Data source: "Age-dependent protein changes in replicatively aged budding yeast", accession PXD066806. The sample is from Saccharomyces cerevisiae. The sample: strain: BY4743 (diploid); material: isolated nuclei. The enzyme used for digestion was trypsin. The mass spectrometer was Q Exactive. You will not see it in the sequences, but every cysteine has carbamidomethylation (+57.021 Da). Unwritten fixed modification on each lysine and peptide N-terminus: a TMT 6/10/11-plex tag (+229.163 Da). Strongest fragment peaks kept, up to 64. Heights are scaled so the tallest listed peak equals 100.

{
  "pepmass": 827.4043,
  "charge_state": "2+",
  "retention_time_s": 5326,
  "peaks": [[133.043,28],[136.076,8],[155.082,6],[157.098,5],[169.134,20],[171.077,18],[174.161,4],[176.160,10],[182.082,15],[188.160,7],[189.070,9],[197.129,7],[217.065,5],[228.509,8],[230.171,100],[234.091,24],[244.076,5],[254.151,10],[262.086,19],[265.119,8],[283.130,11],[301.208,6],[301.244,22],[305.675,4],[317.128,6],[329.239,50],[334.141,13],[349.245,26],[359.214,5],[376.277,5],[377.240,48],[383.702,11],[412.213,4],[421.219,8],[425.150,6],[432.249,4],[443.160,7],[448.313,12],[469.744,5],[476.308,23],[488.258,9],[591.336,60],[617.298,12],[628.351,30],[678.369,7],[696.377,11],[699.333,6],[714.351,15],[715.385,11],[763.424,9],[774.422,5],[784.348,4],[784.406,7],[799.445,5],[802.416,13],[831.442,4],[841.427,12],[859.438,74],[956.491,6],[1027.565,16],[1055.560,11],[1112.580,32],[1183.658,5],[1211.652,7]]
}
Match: VPSDSSGPVGVCTY (firm)
Chemical formula: C68[13C]4H113N16[15N]O25S; Theoretical neutral mass: 1652.7919 Da; Bond coverage: 11 of 13; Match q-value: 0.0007; Precursor neutral mass: 1652.794 Da; Specificity: one end was not made by the enzyme
Peaks accounted for: y1+ 182.082; y2+ 283.130; y3+ 443.160; b1+ 329.239; b4+ 628.351; b5+ 715.385; b6+ 802.416; b7+ 859.438; b8+ 956.491; b9+ 1055.560; b10+ 1112.580; b11+ 1211.652; y2-H2O+ 265.119; y3-H2O+ 425.150; b6-H2O+ 784.406; b7-H2O+ 841.427; a1+ 301.244; a6+ 774.422; a7+ 831.442; a9+ 1027.565; a11+ 1183.658; internal-GPV 254.151; internal-GVC 317.128; imm C(cam) 133.043; imm Y 136.076; whole tag 230.171